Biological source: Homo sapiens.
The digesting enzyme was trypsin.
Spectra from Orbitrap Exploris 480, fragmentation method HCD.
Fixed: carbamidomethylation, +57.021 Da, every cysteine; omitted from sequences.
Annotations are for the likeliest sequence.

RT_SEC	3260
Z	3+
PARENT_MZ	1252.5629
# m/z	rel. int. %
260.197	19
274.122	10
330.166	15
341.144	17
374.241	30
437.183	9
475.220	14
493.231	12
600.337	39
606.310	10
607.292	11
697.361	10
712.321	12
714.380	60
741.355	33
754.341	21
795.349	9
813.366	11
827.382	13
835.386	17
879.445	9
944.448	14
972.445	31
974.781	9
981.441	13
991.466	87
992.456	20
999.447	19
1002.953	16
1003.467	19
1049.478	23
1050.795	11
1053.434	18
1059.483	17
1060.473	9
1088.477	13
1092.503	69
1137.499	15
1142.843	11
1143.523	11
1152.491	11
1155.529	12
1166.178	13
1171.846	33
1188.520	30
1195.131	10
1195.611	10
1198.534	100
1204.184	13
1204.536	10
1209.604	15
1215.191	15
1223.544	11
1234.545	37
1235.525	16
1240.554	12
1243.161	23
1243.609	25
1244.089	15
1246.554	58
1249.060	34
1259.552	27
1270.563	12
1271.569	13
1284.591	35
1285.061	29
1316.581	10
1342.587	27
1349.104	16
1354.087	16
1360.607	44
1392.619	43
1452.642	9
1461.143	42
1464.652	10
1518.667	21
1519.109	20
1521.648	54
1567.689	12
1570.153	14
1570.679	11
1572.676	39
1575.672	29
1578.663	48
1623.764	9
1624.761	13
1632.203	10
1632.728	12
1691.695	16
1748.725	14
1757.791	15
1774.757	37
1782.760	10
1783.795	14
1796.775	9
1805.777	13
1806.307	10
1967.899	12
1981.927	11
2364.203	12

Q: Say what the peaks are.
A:
ion	m/z
y2 +LK	260.197
y3 +N	374.241
y5 +PE	600.337
y6 +N	714.380
y8 +YD	992.456
y9 +G	1049.478
y12^2 +RFE	741.355
y14^2 +GD	827.382
y18	1981.927
y18^2	991.466
y20^2 +SN[Deamidated]	1092.503
y22^2 +PD	1198.534
y23^2 +T	1249.060
y24^2 +A	1284.591
y25^2 +E	1349.104
y26^2 +S	1392.619
y27^2 +H	1461.143
y28^2 +D	1518.667
y29^2 +N	1575.672
y30^2 +L	1632.203
y31^3 +Y	1142.843
y32^3 +S	1171.846
b3 +IES	330.166
b4 +Y	493.231
b5 +L	606.310
b7 +ND	835.386
b8 +H	972.445
b9 +S	1059.483
b10 +E	1188.520
b11 +A	1259.552
b12 +T	1360.607
b14 +PD	1572.676
b16 +SN[Deamidated]	1774.757
b25^2	1354.087
b28^2 +GYD	1521.648
b29^2 +N	1578.663
b31^2 +PE	1691.695
b32^2 +N	1748.725
y6-17	697.361
y12-17	1464.652
y23-17^2	1240.554
y27-17^2	1452.642
b4-18	475.220
b12-18	1342.587
b29-17^2	1570.153
b33-17^2	1796.775
a8	944.448
precursor-18^3	1246.554
internal-NPE	341.144

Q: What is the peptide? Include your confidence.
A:
  IESYLNDHSEATPDSN[Deamidated]GSALGDRFEGYDNPENLK [very strong]